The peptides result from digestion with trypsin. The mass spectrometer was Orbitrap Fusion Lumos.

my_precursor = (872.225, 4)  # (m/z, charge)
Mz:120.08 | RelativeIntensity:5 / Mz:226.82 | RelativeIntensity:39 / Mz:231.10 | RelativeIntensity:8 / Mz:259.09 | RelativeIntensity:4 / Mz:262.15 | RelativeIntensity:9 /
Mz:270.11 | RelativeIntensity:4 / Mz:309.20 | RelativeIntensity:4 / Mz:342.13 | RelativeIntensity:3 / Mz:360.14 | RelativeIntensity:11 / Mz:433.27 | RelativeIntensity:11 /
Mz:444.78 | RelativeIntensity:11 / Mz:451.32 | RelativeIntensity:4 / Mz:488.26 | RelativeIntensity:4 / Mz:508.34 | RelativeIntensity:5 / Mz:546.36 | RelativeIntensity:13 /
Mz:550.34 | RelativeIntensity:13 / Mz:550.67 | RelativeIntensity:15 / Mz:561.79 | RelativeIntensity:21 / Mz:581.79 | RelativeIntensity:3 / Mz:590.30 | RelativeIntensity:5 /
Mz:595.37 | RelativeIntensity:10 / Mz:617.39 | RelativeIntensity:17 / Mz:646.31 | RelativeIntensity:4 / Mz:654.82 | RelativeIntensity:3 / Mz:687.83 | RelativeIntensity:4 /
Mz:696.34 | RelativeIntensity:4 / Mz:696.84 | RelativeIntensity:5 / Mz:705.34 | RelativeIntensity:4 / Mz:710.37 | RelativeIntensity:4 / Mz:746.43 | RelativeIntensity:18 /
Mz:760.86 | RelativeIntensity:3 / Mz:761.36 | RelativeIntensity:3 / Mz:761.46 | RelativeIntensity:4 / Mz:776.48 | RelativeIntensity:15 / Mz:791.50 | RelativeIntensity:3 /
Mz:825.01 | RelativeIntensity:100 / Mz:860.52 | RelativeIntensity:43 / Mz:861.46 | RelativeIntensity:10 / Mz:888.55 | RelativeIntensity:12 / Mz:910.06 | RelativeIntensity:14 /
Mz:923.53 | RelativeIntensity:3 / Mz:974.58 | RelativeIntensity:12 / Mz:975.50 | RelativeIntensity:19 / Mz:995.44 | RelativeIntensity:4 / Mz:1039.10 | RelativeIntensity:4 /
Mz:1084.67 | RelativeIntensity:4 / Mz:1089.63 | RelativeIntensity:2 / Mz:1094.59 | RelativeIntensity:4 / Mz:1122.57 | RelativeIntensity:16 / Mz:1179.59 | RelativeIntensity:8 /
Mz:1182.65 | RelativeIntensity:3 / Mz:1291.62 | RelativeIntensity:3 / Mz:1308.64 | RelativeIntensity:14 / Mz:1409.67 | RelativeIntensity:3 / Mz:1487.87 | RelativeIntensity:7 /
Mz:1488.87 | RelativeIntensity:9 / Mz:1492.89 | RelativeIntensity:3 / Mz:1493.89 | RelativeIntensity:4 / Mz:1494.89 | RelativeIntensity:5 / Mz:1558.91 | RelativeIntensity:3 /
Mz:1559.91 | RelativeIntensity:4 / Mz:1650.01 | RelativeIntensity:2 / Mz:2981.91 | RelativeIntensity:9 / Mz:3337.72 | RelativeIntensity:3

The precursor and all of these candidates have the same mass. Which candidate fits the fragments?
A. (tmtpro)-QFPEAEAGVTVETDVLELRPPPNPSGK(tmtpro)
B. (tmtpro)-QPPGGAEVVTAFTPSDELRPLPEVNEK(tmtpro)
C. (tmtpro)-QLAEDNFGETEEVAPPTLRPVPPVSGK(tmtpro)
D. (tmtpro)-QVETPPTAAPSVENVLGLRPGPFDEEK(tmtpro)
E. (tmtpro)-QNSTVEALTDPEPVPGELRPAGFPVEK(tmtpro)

C

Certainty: very high, 99%
Assigned peaks: {"immonium F": 120.08, "int. ET": 231.10, "int. EE": 259.09, "int. ETE-H2O": 342.13, "int. ETE": 360.14, "b1": 433.27, "y6²⁺": 444.78, "y1": 451.32, "y2": 508.34, "b2": 546.36, "y13³⁺": 550.34, "y13³⁺+i": 550.67, "y3": 595.37, "b3": 617.39, "b4": 746.43, "y12²⁺": 776.48, "y5": 791.50, "y13²⁺": 825.01, "y14²⁺": 860.52, "b5": 861.46, "y6": 888.55, "y15²⁺": 910.06, "y16²⁺": 974.58, "b6": 975.50, "y17²⁺": 1039.10, "y8": 1084.67, "y18²⁺": 1089.63, "b7": 1122.57, "b8": 1179.59, "y20²⁺": 1182.65, "b9-NH3": 1291.62, "b9": 1308.64, "b10": 1409.67}